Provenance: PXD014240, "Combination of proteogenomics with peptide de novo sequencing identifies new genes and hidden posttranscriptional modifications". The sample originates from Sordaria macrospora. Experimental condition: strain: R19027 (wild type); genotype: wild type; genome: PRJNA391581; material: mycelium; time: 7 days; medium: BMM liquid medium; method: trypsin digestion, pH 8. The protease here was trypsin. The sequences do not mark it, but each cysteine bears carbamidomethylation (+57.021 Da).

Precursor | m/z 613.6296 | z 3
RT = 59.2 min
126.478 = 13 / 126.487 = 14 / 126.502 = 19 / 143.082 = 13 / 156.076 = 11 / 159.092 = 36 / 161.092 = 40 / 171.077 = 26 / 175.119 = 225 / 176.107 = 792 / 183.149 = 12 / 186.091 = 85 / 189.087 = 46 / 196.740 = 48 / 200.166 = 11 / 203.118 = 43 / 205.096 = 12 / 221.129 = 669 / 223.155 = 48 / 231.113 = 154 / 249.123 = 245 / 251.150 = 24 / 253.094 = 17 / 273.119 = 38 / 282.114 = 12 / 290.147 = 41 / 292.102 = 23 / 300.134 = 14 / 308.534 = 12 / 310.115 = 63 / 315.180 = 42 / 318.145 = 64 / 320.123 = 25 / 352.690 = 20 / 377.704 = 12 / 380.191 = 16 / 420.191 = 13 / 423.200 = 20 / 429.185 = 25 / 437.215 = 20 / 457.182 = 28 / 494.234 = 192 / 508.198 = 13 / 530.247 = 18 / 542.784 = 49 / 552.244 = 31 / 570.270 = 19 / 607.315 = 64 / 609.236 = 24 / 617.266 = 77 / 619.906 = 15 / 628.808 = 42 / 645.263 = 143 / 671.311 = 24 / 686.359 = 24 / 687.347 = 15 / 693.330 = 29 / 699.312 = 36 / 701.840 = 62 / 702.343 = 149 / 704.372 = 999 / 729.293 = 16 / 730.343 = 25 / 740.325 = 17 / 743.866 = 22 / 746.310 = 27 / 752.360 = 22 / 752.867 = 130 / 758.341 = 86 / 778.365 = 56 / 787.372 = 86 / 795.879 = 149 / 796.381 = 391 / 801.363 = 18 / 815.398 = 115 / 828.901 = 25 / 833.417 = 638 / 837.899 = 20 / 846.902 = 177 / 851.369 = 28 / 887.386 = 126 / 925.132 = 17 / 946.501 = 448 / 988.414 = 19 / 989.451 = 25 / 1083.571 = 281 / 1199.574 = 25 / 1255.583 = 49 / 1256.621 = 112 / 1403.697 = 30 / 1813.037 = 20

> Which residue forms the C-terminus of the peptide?
Arginine, symbol R.

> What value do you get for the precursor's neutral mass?
1837.867 Da, found by subtracting 1.00728 from the m/z and multiplying the difference by 3.

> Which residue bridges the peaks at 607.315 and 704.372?
The spacing comes out at 97.057. That corresponds to proline (P), residue mass 97.053.

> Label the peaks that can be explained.
175.119,y1 +R
290.147,y2 +D
437.215,y3 +F
494.234,y4 +G
607.315,y5 +L
704.372,y6 +P
352.690,y6^2+
833.417,y7 +E
946.501,y8 +I
1083.571,y9 +H
752.360,y13^2+
795.879,y14^2+ +S
249.123,b2 +FT
701.840,b13^2+
273.119,y2-17
420.191,y3-17
686.359,y6-18
687.347,y6-17
815.398,y7-18
693.330,y12-17^2+
787.372,y14-17^2+
837.899,y15-17^2+
231.113,b2-18
318.145,b3-18
221.129,a2
161.092,TS-28 internal
171.077,TS-18 internal
189.087,TS internal
205.096,FG internal
223.155,HI-28 internal
251.150,HI internal
253.094,DH internal
310.115,GDH internal
320.123,FGD internal
380.191,HIE internal
423.200,GDHI internal
457.182,FGDH internal

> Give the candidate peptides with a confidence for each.
FTSTFGDHIEPLGFDR
Reliability: high, 99%
Other possibilities: n/a

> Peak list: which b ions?
b2 and b13.

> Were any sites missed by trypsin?
No missed sites.

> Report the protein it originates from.
Uncharacterized protein (SMACR_06020, A0A8S8ZFK3), residues 366 to 381.

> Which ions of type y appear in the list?
y1, y2, y3, y4, y5, y6, y7, y8, y9, y13 and y14.